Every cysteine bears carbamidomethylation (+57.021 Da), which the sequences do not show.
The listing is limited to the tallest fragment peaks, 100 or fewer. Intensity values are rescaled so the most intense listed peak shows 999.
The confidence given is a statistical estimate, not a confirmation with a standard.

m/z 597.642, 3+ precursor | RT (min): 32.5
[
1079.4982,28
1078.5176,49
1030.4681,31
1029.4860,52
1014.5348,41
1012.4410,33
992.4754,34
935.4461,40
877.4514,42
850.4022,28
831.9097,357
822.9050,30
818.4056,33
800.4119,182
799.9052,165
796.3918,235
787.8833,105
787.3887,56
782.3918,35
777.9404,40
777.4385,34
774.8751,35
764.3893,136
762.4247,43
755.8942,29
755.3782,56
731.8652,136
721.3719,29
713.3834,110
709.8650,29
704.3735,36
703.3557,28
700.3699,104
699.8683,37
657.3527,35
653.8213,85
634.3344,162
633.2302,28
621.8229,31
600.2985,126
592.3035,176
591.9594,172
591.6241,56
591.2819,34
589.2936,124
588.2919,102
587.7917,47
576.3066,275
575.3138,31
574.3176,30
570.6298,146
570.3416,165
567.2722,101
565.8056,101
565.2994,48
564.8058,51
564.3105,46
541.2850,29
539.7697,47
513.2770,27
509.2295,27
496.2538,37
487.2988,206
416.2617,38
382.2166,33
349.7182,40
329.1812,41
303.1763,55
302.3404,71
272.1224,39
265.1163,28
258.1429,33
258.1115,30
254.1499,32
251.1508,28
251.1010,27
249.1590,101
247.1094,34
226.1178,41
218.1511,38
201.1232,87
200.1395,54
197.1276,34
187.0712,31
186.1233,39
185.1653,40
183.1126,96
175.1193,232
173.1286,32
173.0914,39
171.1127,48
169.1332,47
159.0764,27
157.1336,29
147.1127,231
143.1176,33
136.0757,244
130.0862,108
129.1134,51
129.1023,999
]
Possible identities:
#1 KAEGVDLSNDKM[Oxidation]ALQR, probability 0.99
PTMs: oxidation on M12
Theoretical neutral mass: 1789.8992 Da
Intensity explained: 43%
Bonds covered: 15 of 15
Peak identities:
175.12,y(1)
303.18,y(2)
416.26,y(3)
487.30,y(4)
634.33,y(5)
762.42,y(6)
877.45,y(7)
496.25,y(8)++
539.77,y(9)++
653.82,y(11)++
703.36,y(12)++
731.87,y(13)++
796.39,y(14)++
831.91,y(15)++
200.14,b(2)
329.18,b(3)
600.30,b(6)
713.38,b(7)
800.41,b(8)
1029.49,b(10)
1014.53,y(9)-CH4SO
621.82,y(11)-CH4SO++
699.87,y(13)-CH4SO++
764.39,y(14)-CH4SO++
787.39,y(14)-H2O++
787.88,y(14)-NH3++
799.91,y(15)-CH4SO++
822.91,y(15)-H2O++
183.11,b(2)-NH3
576.31,precursor-CH4SO+++
591.96,precursor-NH3+++
272.12,int(GVD)
129.11,immonium R

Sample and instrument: Protease for the digest: trypsin.